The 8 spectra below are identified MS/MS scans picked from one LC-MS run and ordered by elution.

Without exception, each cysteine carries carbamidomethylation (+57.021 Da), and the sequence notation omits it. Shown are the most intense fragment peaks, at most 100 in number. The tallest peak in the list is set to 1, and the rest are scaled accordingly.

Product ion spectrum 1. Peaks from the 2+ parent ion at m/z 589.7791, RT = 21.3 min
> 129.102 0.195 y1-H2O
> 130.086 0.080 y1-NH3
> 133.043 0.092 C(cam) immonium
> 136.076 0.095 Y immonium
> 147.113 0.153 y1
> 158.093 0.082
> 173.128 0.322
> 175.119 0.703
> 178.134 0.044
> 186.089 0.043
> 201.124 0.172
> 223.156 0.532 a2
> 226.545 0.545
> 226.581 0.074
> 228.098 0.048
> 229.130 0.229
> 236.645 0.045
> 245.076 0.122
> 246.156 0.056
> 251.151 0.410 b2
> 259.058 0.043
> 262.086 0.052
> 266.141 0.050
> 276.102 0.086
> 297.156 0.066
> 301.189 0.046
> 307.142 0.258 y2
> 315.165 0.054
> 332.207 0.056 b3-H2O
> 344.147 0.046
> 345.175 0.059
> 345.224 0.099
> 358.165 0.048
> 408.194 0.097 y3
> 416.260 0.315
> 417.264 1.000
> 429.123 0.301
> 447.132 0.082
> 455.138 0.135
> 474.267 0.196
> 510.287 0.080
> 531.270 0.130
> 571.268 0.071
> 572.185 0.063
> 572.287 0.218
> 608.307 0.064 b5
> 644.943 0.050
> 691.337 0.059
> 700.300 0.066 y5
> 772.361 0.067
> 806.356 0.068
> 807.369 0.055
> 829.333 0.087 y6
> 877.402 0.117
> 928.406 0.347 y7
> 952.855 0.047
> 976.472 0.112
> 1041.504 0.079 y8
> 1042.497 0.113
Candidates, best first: {"HLVEEYTCK": 0.99}
Modified residues: only the fixed ones; Chemical formula: C51H79N13O17S; Explained intensity: 29%; Protein's organism: Fervidobacterium pennivorans; Neutral mass: 1177.544 Da

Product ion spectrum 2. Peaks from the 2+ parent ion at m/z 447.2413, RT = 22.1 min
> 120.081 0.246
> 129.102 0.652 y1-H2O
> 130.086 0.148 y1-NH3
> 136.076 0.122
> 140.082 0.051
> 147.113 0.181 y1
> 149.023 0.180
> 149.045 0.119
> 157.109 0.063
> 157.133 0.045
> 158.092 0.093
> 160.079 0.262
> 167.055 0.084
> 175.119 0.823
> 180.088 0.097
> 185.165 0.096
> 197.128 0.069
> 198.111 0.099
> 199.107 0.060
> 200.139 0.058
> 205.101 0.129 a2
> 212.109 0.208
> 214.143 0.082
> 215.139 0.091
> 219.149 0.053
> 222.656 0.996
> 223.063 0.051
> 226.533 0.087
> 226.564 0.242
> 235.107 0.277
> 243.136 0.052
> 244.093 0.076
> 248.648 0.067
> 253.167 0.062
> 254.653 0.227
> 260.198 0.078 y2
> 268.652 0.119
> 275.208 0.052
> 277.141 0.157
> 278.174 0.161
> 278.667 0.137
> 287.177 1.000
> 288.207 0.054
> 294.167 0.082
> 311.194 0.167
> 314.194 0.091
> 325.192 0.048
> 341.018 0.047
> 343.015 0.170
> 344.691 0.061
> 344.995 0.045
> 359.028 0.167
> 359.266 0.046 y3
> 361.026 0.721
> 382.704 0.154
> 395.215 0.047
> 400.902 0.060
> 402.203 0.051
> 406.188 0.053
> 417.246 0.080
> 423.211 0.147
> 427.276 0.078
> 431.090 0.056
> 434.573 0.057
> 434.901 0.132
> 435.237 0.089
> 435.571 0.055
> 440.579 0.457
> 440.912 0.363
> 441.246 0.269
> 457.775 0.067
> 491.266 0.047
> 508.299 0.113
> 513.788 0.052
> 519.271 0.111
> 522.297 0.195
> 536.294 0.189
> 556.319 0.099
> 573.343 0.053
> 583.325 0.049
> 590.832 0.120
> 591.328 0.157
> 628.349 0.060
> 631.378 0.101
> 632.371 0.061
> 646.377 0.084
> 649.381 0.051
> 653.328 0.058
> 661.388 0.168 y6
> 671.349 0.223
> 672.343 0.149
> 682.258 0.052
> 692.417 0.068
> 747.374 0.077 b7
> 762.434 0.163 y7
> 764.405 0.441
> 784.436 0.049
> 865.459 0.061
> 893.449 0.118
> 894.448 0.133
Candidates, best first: {"MTSSQVLK": 0.90}
Modified residues: none; Chemical formula: C37H68N10O13S; Explained intensity: 11%; Protein's organism: Fervidobacterium pennivorans; Neutral mass: 892.468 Da
Another precursor seems to contribute: HREIIDEIRR, 3+, precursor 446.25. Ions: y1 = 175.119, b2 = 294.167, b3 = 423.211, b4 = 536.294, b5 = 649.381, b6 = 764.405, b7 = 893.449

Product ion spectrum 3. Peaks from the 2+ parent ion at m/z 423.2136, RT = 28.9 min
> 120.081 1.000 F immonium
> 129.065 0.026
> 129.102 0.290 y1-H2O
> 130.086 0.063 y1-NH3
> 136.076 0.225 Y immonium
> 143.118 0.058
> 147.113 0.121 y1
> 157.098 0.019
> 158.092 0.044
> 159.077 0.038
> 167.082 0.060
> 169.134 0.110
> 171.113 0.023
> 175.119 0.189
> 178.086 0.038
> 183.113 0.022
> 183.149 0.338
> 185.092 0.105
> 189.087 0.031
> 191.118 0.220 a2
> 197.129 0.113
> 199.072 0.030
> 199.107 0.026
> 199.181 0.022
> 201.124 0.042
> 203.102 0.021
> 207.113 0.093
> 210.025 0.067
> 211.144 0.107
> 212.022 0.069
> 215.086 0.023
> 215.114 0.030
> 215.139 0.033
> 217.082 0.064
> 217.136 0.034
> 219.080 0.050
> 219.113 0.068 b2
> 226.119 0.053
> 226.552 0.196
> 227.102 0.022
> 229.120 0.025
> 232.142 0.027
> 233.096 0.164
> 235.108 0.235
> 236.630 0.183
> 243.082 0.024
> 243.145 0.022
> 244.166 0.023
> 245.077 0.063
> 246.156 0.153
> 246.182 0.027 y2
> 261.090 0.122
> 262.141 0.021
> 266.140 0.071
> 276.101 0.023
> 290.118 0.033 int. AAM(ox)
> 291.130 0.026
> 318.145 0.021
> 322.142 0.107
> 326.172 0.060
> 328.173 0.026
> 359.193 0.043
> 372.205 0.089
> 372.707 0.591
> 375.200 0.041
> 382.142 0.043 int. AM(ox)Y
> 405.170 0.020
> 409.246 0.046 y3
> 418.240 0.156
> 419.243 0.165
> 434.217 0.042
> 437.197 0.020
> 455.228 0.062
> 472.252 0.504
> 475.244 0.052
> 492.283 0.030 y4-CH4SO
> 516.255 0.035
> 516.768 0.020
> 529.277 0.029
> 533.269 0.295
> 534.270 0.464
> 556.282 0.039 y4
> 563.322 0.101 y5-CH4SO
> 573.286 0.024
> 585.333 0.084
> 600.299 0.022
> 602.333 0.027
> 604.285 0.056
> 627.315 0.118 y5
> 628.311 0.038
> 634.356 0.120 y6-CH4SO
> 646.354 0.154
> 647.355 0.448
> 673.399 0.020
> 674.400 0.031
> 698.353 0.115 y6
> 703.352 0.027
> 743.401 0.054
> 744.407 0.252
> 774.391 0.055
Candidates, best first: {"FAAM(ox)YVK": 0.99}
Modified residues: oxidation on M4; Chemical formula: C40H60N8O10S; Explained intensity: 26%; Protein's organism: Fervidobacterium pennivorans; Neutral mass: 844.413 Da
Another precursor seems to contribute: VPLDSVGR, 2+, precursor 421.74. Ions: y1 = 175.119, b2 = 197.129, y2 = 232.142, y4 = 418.240, y5 = 533.269, y6 = 646.354, y7 = 743.401

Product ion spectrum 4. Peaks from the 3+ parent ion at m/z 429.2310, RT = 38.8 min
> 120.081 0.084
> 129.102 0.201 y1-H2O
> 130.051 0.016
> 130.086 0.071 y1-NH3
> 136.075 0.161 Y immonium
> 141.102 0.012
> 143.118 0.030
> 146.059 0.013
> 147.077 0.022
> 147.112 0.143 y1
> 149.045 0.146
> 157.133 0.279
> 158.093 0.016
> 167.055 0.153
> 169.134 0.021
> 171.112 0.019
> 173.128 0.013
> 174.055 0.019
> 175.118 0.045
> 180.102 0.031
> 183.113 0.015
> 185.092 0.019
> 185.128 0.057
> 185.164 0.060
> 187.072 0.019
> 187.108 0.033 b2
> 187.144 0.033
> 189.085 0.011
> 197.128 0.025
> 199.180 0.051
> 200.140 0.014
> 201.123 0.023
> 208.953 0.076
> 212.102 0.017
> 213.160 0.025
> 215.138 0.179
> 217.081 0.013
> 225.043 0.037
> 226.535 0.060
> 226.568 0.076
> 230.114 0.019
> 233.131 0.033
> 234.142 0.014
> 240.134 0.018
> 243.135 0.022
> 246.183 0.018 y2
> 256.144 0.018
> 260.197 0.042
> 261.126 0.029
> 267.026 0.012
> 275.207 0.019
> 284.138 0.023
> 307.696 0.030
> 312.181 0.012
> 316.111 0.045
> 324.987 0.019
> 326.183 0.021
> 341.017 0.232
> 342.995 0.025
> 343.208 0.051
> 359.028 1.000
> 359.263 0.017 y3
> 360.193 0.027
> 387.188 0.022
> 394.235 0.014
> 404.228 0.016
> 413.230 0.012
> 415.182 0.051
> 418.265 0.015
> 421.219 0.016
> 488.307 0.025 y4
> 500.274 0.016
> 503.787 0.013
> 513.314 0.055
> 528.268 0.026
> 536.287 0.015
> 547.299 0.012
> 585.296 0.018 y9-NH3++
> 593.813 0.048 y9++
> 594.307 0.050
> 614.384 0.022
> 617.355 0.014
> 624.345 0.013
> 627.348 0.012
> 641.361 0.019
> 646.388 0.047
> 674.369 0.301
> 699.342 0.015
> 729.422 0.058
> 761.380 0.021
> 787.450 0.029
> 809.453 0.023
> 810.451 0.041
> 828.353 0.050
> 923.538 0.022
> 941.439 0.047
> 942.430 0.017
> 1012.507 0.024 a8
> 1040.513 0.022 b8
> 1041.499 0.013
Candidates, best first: {"VSERYYELVK": 0.90}
Modified residues: none; Chemical formula: C59H92N14O18; Explained intensity: 15%; Protein's organism: Fervidobacterium pennivorans; Neutral mass: 1284.671 Da

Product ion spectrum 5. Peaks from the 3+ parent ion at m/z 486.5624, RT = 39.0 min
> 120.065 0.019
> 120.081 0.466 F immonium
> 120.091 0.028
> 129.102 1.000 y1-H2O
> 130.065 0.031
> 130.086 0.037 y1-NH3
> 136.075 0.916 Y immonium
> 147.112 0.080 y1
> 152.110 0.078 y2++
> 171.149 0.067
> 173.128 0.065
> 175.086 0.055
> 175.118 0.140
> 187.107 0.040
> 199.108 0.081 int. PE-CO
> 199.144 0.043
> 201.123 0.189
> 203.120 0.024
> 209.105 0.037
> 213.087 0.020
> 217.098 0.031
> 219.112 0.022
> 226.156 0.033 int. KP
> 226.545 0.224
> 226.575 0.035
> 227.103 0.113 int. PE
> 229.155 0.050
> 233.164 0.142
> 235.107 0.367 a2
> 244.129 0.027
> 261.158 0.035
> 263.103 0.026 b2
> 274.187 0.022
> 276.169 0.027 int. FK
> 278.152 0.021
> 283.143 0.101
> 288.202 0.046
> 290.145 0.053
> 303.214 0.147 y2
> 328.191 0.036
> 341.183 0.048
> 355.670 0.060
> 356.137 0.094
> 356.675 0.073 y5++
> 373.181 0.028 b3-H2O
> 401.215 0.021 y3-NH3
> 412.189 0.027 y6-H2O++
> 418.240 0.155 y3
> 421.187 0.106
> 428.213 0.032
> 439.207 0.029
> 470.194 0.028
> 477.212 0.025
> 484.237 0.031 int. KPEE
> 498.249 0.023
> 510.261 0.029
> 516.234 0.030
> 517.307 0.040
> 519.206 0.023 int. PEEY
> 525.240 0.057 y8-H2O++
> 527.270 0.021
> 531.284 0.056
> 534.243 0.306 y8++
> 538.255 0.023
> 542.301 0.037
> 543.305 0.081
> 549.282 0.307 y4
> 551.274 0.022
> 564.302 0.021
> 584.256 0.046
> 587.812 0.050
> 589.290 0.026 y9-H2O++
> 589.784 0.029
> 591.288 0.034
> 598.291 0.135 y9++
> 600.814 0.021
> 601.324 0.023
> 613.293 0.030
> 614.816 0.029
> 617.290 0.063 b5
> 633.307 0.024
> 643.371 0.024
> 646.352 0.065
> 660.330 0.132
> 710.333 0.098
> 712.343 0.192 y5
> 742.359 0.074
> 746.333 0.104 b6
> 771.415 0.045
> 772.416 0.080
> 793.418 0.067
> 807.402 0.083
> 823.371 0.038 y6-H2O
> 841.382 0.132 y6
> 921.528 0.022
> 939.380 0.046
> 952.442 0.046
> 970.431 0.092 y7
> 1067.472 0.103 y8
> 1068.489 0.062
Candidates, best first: {"DFKPEEYMDRK": 0.99}
Modified residues: none; Chemical formula: C64H96N16O21S; Explained intensity: 60%; Protein's organism: Fervidobacterium pennivorans; Neutral mass: 1456.665 Da

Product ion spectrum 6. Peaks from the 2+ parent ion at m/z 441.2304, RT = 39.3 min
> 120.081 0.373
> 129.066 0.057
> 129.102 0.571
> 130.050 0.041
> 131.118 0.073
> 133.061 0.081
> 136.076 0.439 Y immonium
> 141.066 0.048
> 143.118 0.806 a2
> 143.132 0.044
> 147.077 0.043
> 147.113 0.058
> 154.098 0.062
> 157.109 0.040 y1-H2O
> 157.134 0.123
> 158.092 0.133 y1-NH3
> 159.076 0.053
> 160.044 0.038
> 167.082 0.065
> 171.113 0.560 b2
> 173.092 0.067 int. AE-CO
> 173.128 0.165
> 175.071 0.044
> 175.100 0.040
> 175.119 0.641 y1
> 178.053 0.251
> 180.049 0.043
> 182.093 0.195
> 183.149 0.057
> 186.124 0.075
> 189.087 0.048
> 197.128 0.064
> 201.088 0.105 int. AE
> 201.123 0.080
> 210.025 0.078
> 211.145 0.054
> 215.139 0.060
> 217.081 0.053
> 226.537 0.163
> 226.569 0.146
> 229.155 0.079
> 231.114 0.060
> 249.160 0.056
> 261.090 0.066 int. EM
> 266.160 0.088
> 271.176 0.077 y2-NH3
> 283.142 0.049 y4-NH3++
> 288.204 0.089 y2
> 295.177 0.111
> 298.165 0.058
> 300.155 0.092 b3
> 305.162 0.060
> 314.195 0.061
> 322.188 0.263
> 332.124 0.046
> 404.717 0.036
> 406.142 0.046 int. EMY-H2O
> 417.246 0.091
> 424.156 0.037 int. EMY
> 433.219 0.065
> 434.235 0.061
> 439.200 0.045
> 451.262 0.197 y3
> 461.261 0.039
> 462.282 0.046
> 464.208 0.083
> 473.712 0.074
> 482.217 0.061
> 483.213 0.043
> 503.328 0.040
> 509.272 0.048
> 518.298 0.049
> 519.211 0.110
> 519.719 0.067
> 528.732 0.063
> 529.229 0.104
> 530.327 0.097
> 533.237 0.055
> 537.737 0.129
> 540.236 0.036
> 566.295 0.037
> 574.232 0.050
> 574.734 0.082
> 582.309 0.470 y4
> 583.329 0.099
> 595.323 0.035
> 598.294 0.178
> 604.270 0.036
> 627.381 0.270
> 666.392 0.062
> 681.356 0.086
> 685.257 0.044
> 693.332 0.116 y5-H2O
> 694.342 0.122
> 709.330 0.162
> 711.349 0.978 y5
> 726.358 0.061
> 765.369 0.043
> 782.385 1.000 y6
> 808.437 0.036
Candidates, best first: {"VAEMYLR": 0.99}
Modified residues: none; Chemical formula: C39H64N10O11S; Explained intensity: 46%; Protein's organism: Fervidobacterium pennivorans; Neutral mass: 880.446 Da

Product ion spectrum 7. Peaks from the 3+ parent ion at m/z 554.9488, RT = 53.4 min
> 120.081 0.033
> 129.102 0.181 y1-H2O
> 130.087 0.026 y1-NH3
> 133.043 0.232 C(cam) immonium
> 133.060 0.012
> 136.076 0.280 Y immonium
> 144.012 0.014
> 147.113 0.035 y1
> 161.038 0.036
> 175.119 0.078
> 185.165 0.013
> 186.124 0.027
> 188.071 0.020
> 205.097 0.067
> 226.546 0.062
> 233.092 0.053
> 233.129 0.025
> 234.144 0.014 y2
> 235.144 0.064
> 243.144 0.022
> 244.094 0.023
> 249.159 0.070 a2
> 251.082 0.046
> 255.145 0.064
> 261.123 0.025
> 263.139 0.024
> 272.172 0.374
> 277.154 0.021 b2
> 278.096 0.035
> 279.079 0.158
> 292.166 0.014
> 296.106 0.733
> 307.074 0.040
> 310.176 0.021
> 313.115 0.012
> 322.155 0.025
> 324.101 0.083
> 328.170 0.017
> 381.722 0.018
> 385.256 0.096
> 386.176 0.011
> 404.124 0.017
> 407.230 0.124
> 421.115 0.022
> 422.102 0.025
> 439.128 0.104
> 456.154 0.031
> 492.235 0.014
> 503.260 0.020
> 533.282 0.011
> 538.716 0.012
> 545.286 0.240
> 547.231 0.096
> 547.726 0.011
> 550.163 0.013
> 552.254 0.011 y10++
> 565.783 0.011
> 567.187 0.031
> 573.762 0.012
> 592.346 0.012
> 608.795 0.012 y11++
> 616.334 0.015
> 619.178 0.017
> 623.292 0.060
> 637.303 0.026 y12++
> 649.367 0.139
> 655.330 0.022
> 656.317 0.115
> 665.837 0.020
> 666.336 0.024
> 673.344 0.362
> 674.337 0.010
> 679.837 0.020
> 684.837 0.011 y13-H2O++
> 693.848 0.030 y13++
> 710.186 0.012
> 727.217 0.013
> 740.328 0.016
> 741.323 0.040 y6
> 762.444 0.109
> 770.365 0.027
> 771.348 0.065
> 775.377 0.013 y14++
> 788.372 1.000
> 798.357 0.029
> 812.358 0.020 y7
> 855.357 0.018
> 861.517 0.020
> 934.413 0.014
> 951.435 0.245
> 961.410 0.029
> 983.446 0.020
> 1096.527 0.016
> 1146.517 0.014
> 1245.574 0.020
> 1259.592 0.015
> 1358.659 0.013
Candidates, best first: {"IYIGLGPHAPYSCSK": 0.90}
Modified residues: only the fixed ones; Chemical formula: C76H115N19O21S; Explained intensity: 15%; Protein's organism: Fervidobacterium pennivorans; Neutral mass: 1661.825 Da

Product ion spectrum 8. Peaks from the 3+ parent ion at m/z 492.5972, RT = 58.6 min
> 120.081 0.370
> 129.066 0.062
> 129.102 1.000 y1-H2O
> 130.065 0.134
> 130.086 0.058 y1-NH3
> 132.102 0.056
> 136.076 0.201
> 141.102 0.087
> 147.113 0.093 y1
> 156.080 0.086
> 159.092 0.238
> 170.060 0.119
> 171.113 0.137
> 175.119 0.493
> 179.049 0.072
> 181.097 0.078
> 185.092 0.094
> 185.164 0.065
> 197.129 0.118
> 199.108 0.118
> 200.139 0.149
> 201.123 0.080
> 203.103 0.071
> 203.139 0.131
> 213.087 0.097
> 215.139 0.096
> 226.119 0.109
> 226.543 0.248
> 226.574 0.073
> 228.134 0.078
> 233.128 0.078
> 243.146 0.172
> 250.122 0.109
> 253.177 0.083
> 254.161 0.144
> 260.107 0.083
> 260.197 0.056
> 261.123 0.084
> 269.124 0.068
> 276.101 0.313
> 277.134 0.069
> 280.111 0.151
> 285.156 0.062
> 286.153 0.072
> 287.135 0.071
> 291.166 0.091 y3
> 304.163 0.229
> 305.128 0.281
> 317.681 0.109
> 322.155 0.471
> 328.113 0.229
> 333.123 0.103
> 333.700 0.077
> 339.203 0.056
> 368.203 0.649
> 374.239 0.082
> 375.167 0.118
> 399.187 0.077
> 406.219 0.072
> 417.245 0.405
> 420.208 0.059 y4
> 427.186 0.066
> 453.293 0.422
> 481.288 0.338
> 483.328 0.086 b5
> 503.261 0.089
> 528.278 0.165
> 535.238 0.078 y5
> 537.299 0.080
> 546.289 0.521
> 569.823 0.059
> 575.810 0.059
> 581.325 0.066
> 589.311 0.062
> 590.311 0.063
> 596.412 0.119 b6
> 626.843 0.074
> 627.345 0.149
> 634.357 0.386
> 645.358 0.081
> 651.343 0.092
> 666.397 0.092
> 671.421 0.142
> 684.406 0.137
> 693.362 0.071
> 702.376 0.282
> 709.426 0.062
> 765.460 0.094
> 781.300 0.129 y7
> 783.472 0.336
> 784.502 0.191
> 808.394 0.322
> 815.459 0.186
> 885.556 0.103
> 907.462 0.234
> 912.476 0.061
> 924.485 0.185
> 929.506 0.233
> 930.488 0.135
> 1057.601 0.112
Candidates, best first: {"KIAGLLVDMDESGK": 0.90}
Modified residues: none; Chemical formula: C63H110N16O22S; Explained intensity: 11%; Protein's organism: Fervidobacterium pennivorans; Neutral mass: 1474.770 Da

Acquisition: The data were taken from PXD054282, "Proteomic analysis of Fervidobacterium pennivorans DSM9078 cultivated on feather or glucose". In terms of species, the sample is from Fervidobacterium pennivorans DSM 9078. Recorded for this sample: strain: DSM 9078; genome: CP003260. Peptides were produced with trypsin as the protease. Spectrometer: Orbitrap Exploris 480.